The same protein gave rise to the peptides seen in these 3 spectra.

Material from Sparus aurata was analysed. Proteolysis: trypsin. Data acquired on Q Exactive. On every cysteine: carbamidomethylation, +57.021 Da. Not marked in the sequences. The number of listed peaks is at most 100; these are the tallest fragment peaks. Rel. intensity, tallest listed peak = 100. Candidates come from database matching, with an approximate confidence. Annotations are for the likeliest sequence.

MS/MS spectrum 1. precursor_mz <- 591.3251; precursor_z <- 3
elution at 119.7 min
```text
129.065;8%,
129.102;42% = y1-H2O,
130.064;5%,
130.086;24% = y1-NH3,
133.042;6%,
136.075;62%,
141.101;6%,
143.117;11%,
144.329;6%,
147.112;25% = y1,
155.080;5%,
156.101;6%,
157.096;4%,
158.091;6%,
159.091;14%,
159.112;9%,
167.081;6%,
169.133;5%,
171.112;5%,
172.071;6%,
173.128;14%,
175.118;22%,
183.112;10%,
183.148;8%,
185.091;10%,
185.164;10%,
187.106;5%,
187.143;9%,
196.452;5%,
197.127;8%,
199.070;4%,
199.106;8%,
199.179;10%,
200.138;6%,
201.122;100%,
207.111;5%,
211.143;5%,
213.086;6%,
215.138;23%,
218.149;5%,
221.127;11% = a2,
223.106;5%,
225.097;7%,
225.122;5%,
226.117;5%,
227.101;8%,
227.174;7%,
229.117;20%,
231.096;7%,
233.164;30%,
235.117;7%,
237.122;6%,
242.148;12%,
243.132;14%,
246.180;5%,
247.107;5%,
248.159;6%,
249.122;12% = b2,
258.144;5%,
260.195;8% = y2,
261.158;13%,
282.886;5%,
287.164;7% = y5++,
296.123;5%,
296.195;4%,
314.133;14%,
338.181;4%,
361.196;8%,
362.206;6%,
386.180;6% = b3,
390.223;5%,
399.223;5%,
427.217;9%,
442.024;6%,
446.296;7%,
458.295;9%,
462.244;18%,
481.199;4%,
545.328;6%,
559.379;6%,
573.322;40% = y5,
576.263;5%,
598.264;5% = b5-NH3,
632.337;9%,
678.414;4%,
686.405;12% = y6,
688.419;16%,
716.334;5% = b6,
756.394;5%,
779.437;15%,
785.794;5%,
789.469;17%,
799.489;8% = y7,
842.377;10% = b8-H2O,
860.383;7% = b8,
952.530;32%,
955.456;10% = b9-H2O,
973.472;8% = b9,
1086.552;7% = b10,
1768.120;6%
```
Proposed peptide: TFHTQTGSLLLPSEIK 0.99

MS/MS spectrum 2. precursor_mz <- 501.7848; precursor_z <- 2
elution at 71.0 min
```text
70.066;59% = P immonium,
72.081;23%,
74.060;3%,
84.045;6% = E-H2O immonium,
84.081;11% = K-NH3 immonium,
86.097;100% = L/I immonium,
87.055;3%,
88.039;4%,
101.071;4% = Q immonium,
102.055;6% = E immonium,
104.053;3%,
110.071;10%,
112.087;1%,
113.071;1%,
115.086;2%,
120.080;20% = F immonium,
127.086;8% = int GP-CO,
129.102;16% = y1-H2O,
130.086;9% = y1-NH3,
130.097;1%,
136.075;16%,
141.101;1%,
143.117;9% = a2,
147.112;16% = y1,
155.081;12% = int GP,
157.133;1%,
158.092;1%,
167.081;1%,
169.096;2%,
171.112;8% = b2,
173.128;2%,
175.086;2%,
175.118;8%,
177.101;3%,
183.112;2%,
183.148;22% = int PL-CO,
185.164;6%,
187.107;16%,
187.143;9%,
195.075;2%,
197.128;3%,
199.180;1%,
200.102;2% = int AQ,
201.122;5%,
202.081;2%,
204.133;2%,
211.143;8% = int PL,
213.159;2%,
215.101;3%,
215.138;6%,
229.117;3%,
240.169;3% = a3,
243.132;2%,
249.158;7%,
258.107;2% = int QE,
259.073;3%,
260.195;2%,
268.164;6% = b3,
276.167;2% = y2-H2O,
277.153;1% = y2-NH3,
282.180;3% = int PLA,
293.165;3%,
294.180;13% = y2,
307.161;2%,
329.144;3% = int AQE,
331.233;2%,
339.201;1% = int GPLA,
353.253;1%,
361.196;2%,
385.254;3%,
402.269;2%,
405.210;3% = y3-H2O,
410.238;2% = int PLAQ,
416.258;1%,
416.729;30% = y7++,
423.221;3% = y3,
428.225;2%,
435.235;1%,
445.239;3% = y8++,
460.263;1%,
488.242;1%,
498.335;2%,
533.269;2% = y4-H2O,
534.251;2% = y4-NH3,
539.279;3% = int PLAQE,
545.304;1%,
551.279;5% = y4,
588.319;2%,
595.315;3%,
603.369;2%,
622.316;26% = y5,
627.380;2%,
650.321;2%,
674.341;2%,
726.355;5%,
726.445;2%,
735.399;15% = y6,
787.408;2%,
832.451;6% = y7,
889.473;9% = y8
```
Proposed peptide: LGPLAQEFK 0.99

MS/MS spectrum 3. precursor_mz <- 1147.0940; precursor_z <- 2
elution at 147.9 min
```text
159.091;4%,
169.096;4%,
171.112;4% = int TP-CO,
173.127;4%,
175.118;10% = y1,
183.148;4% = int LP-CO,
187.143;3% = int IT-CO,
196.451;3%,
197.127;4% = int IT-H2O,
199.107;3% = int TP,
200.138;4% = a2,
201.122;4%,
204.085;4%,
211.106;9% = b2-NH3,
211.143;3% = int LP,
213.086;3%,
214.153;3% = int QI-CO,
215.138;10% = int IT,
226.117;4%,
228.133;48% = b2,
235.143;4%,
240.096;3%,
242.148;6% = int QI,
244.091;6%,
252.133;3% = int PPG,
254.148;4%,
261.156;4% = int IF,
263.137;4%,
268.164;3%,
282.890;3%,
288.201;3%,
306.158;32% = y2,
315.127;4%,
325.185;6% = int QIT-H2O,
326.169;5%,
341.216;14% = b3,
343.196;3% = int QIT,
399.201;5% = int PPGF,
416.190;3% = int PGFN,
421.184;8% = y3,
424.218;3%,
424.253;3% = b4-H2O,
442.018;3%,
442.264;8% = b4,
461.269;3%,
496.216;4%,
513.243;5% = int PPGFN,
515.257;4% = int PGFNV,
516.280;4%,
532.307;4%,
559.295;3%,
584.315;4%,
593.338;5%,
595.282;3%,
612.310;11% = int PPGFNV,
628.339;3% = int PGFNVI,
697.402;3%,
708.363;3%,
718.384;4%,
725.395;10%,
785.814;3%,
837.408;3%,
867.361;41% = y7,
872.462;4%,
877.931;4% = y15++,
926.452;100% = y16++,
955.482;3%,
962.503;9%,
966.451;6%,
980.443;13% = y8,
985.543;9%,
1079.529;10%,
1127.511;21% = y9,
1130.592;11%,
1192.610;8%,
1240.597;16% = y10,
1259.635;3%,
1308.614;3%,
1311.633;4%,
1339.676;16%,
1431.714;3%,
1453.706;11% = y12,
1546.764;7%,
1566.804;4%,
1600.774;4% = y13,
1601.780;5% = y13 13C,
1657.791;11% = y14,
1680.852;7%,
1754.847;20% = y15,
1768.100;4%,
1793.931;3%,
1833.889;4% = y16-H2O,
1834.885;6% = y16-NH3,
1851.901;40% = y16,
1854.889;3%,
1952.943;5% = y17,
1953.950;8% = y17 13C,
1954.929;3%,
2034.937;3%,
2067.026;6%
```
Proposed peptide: VQITPPGFNVIFLPYADDMR 0.90

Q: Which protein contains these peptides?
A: DNA helicase (XRCC6, A0A671TZ73).

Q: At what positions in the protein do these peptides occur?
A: TFHTQTGSLLLPSEIK (324-339), VQITPPGFNVIFLPYADDMR (447-466), LGPLAQEFK (540-548).

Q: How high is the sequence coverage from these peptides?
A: 7% coverage, from 45 of 634 residues.